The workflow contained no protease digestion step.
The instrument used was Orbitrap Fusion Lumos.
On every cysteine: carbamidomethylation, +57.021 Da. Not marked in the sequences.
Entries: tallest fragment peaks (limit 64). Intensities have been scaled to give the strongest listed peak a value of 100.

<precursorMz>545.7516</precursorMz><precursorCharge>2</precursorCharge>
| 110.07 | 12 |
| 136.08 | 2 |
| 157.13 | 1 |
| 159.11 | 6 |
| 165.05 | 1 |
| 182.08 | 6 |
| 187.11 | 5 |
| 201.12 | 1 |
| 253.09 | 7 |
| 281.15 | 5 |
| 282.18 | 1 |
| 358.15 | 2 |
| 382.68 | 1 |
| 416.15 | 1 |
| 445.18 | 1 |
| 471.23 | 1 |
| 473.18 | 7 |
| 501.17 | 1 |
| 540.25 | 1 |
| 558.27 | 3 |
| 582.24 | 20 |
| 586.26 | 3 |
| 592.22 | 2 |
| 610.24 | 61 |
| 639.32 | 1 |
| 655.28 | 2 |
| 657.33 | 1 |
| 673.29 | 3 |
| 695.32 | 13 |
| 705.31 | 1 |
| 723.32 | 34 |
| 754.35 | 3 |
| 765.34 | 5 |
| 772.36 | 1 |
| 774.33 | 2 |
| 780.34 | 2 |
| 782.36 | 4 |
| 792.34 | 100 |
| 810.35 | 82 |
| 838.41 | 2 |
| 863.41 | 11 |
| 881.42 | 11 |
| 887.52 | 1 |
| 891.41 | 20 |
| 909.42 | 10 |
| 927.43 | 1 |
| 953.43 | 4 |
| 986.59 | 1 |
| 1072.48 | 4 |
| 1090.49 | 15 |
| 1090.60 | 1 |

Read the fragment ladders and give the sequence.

The precursor's neutral mass is 1089.489 Da, given m/z 545.7516 and charge 2+.

The y-ion series, read from the C-terminus, with a start of 19.018 (water plus a proton):
y1 182.08: +163.06 = Y
y2 281.15: +99.07 = V
y 838.41: +557.26 = a gap that this step does not resolve
y 953.43: +115.02 = D
What remains between the final y ion and the whole peptide (MH+)? 137.07 = H

Start at 1.007 (a proton) and follow the b series from the N-terminus:
b2 253.09: +252.08 = a gap consistent with D + H
b3 416.15: +163.06 = Y
b4 473.18: +57.03 = G
b5 610.24: +137.06 = H
b6 723.32: +113.08 = L/I
b7 810.35: +87.03 = S
b8 909.42: +99.07 = V
From the last b ion to the whole peptide (MH+, less water): 163.07 = Y

The peptide comes out as HDYGHLSVY, calculated mass 1089.488 Da. These steps cannot tell L from I.

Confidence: 99%
What each peak is:
- imm. H, 110.07
- imm. Y, 136.08
- SV-CO internal, 159.11
- y1, 182.08
- SV internal, 187.11
- LS internal, 201.12
- b2, 253.09
- y2, 281.15
- YGH internal, 358.15
- b3, 416.15
- a4, 445.18
- YGHL internal, 471.23
- b4, 473.18
- a5, 582.24
- b5-H2O, 592.22
- b5, 610.24
- y6-H2O, 657.33
- a6, 695.32
- b6-H2O, 705.31
- b6, 723.32
- a7, 782.36
- b7-H2O, 792.34
- b7, 810.35
- y7, 838.41
- a8, 881.42
- b8-H2O, 891.41
- b8, 909.42
- y8, 953.43
- prec, 1090.49